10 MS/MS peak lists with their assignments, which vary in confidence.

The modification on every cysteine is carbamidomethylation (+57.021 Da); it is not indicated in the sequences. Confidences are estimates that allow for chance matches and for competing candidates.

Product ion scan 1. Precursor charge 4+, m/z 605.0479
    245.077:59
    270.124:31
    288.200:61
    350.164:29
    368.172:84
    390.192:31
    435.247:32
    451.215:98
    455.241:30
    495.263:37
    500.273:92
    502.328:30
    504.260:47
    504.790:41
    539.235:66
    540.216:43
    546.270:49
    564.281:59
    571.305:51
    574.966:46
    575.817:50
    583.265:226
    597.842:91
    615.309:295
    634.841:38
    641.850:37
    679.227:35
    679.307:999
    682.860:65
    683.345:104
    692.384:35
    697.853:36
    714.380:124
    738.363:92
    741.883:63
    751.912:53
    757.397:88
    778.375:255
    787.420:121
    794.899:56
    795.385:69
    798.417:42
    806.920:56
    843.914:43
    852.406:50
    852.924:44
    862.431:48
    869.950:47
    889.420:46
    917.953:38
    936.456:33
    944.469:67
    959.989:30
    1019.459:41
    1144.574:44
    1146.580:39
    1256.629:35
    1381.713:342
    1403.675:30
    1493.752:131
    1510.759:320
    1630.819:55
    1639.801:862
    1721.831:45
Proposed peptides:
1. AESIDALSNKHSKEECSSLPSK (0.60)
2. other (0.40)
Annotation:
504.260: b14+++
778.375: y7
889.420: y8-H2O
1381.713: b13
1510.759: b14
1639.801: b15

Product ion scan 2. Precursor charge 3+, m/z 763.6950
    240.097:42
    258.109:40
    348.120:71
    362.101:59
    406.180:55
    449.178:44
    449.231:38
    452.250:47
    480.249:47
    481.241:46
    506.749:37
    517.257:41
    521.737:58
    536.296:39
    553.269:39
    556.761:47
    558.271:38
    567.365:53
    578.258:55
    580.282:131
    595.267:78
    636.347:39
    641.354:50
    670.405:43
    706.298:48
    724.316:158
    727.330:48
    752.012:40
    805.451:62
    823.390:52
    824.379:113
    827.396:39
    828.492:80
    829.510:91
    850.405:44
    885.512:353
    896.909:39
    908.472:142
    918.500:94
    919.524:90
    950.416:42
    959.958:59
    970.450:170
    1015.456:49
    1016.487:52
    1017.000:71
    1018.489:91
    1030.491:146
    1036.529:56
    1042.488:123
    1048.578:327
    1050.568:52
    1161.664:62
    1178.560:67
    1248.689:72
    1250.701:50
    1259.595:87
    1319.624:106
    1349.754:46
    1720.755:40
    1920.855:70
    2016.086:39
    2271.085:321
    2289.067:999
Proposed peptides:
1. EQLKAVMDDFAAFVEKCCK (0.90)
Molecular formula: C99H157N25O31S3
Monoisotopic mass: 2288.0639 Da
Source protein: Albumin (ALB, P02768)
Residues: 566-584
Species: Homo sapiens
Annotation:
240.097: b2-H2O
258.109: b2
362.101: int MDD
449.231: b8-H2O++
506.749: b9-H2O++
556.761: y9++
580.282: b10-H2O++
595.267: y4
706.298: y5-H2O
724.316: y5
823.390: y6
959.958: y16++
970.450: y7
1016.487: y17++
1030.491: b9
1259.595: y10
1319.624: b12
2289.067: parent

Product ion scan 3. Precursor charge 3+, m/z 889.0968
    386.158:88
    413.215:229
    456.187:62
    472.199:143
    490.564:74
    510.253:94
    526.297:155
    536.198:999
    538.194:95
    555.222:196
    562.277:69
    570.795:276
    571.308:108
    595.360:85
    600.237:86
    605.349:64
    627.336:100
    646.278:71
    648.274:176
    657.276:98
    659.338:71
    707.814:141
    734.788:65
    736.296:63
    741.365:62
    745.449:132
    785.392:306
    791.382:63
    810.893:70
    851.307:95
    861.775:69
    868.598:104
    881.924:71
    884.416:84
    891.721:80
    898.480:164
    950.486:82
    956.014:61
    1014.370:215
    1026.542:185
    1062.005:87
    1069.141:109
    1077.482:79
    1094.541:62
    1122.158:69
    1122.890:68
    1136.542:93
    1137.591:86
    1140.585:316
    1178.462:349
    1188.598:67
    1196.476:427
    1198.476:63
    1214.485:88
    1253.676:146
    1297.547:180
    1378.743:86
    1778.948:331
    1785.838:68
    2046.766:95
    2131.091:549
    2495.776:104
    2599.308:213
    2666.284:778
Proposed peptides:
1. AFYCSSNLIQNNIVHAEEKHYK (0.60)
2. other (0.40)
Annotation:
562.277: y9-NH3++
570.795: y9++
627.336: y10++
1140.585: y9
1253.676: y10

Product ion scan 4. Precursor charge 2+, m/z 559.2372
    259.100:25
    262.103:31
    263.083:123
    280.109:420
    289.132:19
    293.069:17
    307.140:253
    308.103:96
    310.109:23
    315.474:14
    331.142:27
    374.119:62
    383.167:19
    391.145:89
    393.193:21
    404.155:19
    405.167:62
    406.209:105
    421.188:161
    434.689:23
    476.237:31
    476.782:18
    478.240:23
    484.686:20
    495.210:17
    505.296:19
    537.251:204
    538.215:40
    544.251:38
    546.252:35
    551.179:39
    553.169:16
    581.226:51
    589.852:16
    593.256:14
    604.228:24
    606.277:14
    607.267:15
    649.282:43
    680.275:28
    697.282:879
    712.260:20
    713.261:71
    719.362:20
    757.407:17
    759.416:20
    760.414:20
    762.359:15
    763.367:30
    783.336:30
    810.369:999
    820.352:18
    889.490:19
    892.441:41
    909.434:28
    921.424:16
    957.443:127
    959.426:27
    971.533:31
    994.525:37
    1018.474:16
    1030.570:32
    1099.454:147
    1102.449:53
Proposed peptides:
1. CFFGDRCR (0.85)
2. other (0.15)
Molecular formula: C46H68N16O13S2
Monoisotopic mass: 1116.4593 Da
Source protein: tRNA-dihydrouridine(47) synthase [NAD(P)(+)]-like (DUS3L, Q96G46)
Residues: 135-142
Species: Homo sapiens
Annotation:
280.109: a2
308.103: b2
383.167: b6-H2O++
606.277: y4
783.336: b6
810.369: y6
957.443: y7

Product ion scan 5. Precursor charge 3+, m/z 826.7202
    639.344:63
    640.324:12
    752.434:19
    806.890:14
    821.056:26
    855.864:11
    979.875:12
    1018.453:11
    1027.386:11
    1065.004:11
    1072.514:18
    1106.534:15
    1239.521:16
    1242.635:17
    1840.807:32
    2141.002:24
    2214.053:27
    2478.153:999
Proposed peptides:
1. HEAYGECYKVSCLEIPGPSGPK (0.60)
2. other (0.40)
Annotation:
639.344: y7
752.434: y8
821.056: parent-NH3+++
1106.534: y20++
2141.002: y19
2478.153: parent

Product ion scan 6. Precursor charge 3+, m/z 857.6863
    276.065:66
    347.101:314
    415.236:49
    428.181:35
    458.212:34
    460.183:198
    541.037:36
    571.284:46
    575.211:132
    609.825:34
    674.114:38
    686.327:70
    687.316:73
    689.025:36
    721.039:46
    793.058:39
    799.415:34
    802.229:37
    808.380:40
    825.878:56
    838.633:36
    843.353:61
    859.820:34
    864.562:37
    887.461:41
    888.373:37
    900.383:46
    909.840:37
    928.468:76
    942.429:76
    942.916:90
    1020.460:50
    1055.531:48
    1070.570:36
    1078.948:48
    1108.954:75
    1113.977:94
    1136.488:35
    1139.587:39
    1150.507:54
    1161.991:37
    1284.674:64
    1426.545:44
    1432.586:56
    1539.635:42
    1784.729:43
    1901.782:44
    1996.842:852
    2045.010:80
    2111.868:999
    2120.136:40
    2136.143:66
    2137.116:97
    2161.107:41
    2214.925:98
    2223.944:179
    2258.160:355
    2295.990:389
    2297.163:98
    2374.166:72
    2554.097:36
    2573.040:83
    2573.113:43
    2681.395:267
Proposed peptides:
1. DCAIDPTCVLCMDCFQDSVHK (0.90)
Molecular formula: C104H163N29O37S5
Monoisotopic mass: 2570.0368 Da
Source protein: E3 ubiquitin-protein ligase UBR1 (UBR1, Q8IWV7)
Residues: 114-134
Species: Homo sapiens
Annotation:
276.065: b2
347.101: b3
460.183: b4
575.211: b5
1020.460: y8
1426.545: y11
1539.635: y12
1996.842: y16
2111.868: y17
2295.990: y19

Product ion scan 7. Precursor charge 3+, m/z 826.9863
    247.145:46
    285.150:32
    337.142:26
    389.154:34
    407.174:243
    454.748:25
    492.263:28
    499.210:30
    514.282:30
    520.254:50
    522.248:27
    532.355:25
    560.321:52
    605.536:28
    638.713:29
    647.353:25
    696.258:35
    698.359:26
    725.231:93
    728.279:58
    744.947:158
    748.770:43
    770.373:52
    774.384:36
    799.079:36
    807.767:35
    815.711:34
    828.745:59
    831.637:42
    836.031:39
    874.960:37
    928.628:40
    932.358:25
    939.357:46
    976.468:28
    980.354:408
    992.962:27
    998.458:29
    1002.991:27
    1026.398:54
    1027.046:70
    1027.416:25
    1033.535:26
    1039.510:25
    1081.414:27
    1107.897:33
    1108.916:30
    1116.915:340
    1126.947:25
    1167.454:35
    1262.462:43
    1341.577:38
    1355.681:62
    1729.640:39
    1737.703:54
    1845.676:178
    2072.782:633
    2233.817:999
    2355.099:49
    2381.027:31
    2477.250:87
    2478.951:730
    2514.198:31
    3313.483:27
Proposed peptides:
1. FVCLDDSFGHDCSLTCDDCR (0.90)
Molecular formula: C99H147N29O38S4
Monoisotopic mass: 2477.9345 Da
Source protein: Multiple epidermal growth factor-like domains protein 6 (MEGF6, O75095)
Residues: 509-528
Species: Homo sapiens
Annotation:
247.145: b2
407.174: b3
492.263: a4
520.254: b4
725.231: y5
939.357: y7
980.354: y16++
1026.398: y8
1107.897: y18-H2O++
1116.915: y18++
1729.640: y14
2072.782: y17
2478.951: parent

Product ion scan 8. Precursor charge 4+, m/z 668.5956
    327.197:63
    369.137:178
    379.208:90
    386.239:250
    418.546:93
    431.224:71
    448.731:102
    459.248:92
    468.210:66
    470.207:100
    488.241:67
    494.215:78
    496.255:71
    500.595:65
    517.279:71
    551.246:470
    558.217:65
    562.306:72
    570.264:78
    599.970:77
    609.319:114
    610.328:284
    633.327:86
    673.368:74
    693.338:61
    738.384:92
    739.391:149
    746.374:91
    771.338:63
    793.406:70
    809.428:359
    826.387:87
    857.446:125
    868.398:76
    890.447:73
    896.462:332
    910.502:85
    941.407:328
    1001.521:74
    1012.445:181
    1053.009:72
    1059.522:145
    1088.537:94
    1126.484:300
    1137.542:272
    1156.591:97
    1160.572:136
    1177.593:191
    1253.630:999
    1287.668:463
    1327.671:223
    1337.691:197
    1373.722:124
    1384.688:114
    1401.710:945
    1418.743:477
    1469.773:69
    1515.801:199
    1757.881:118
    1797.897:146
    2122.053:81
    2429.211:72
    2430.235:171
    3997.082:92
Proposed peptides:
1. QIHMVHKPGLYNPPYSAQSHPAAK (0.99)
Molecular formula: C121H183N35O32S
Monoisotopic mass: 2670.3489 Da
Annotation:
379.208: b3
386.239: y4
418.546: y12+++
448.731: y9++
562.306: b10-H2O++
599.970: y17+++
609.319: b5
610.328: y6
738.384: y7
746.374: b6
809.428: y8
857.446: b7-NH3
890.447: y17-H2O++
896.462: y9
1059.522: y10
1156.591: y11
1253.630: y12
1287.668: b11-NH3
1401.710: b12-NH3
1418.743: b12
1515.801: b13
1757.881: b15-H2O
1797.897: y17
2430.235: y22

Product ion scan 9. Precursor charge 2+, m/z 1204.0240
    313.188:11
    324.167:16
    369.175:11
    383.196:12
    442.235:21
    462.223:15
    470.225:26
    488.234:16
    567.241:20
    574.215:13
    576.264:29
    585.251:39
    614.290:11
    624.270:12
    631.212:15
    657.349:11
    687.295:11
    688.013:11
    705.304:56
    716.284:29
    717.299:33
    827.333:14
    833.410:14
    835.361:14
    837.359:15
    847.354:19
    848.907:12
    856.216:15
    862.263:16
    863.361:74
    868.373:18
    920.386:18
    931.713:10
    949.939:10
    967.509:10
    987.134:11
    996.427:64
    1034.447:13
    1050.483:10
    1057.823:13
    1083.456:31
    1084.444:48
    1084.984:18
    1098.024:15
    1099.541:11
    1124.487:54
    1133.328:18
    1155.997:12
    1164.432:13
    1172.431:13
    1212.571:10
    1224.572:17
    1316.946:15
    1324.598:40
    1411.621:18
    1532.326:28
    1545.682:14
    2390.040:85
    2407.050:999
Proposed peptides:
1. DDM[+15.9949]SRTLLAMSSSQDSCISMR (0.55)
2. other (0.45)
Annotation:
835.361: b7
868.373: y7
996.427: y8
1083.456: y9
1324.598: b12
1411.621: b13
2407.050: parent

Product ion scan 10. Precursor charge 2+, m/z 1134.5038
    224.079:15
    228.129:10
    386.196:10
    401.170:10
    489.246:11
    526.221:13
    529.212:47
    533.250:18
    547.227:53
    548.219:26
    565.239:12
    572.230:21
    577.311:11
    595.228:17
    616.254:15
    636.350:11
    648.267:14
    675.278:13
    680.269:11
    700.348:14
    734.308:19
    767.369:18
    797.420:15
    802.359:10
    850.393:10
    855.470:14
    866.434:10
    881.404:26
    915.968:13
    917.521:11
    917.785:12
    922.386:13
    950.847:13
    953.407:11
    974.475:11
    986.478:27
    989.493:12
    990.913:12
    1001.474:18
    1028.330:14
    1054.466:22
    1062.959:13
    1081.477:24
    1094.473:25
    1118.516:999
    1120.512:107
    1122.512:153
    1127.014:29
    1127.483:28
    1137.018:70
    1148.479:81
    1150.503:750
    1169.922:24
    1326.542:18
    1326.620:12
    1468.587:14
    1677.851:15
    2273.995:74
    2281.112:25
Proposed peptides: unassigned

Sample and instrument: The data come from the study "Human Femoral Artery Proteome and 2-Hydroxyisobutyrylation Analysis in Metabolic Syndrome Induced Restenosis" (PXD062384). Sample source (organism): Homo sapiens. For digestion, trypsin was used. What were the spectra measured on? timsTOF Pro. Where isotope peaks gave a fragment's charge, it was converted to its singly charged m/z.